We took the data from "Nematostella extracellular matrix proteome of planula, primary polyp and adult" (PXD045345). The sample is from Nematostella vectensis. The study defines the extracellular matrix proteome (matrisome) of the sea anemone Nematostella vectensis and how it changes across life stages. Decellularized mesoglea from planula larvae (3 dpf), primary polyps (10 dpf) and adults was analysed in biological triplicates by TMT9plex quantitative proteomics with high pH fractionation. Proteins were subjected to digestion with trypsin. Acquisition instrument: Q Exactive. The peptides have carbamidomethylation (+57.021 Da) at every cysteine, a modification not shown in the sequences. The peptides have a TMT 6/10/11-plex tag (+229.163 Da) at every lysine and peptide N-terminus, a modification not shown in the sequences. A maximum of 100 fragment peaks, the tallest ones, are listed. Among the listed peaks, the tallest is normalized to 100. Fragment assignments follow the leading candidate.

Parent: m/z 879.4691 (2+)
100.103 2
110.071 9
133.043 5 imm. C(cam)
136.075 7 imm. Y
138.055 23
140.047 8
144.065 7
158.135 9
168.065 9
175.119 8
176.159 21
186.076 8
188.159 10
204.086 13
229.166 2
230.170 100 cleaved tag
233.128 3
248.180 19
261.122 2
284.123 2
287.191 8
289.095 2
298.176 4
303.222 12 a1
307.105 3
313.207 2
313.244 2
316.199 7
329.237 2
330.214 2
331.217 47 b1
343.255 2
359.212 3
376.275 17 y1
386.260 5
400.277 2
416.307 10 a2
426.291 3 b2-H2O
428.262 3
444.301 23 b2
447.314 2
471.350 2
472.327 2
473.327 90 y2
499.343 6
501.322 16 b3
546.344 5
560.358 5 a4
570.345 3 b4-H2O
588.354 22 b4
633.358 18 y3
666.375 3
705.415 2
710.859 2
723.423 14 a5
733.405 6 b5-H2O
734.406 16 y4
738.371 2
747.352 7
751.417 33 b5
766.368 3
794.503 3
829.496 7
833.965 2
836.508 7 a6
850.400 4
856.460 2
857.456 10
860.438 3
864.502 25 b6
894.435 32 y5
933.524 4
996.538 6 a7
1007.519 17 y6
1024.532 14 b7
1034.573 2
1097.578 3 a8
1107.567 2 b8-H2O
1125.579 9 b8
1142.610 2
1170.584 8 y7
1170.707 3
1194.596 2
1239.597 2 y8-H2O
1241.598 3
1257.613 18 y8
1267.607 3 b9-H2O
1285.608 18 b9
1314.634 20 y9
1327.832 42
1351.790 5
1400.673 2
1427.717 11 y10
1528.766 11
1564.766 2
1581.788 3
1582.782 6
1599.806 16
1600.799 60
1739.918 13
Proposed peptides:
- TIGSYICTCPK: very high
PTMs: only the fixed ones
Molecular formula: C71[13C]8H130N16[15N]2O22S2
Theoretical neutral mass: 1756.9258 Da
Error: -1.2 ppm
Matched intensity: 59%
Cleavages seen: 10 of 10
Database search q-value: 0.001
Precursor neutral mass: 1756.924 Da
Cleavage: one end was not made by the enzyme
Residues whose order the peaks leave open: none